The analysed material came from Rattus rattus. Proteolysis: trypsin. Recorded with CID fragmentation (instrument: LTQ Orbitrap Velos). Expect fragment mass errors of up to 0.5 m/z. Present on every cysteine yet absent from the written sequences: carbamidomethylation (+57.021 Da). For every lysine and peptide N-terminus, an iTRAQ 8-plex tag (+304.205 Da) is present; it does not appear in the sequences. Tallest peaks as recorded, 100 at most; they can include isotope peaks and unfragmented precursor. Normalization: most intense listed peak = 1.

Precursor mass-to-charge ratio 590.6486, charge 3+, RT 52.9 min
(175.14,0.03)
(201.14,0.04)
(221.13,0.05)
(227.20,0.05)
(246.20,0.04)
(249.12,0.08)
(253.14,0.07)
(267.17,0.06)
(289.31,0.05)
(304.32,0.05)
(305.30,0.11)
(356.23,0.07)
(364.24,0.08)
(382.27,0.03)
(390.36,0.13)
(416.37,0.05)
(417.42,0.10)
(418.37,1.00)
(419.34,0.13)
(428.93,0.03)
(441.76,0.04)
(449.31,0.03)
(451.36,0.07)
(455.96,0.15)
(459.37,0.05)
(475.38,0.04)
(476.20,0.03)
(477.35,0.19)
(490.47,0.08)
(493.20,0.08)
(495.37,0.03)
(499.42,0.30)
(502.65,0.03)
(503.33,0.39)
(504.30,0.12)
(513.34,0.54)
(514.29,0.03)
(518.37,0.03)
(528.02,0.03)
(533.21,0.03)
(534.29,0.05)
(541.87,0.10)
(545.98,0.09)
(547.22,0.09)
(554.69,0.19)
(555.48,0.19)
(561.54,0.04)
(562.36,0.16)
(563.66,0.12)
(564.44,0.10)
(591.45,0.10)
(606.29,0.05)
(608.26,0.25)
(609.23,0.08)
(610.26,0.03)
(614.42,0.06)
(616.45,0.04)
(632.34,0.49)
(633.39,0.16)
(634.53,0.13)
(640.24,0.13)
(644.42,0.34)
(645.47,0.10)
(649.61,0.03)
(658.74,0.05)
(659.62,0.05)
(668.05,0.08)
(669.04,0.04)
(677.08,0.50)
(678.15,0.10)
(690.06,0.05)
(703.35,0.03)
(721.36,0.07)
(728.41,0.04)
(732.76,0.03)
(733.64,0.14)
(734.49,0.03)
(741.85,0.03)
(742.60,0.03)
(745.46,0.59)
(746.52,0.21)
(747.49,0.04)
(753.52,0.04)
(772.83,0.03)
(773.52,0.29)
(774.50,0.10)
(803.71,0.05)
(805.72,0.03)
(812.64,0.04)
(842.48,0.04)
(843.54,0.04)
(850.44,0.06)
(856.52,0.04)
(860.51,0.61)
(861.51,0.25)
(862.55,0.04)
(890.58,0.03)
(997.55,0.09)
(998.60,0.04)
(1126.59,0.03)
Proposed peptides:
  IPEEHDLESQIR 99%
PTMs: only the fixed ones; Monoisotopic mass: 1768.9262 Da; Precursor mass error: -1.3 ppm; Explained intensity: 60%; Bonds covered: 9 of 11; Source protein: Regulatory associated protein of MTOR, complex 1 (Rptor, D3ZDU2); Neutral mass: 1768.924 Da; Residues the ladder does not order: P2-E3, Q10-I11
Matched peaks:
m/z 175.14: y1
m/z 416.37: y3
m/z 503.33: y4
m/z 632.34: y5
m/z 745.46: y6
m/z 860.51: y7
m/z 997.55: y8
m/z 499.42: y8^2
m/z 1126.59: y9
m/z 563.66: y9^2
m/z 677.08: y11^2
m/z 418.37: b1
m/z 644.42: b3
m/z 773.52: b4
m/z 455.96: b5^2
m/z 513.34: b6^2
m/z 490.47: y8-18^2
m/z 668.05: y11-18^2
m/z 390.36: a1
m/z 616.45: a3
m/z 419.34: b1+i
m/z 504.30: y4+i
m/z 633.39: y5+i
m/z 645.47: b3+i
m/z 746.52: y6+i
m/z 774.50: b4+i
m/z 861.51: y7+i
m/z 998.60: y8+i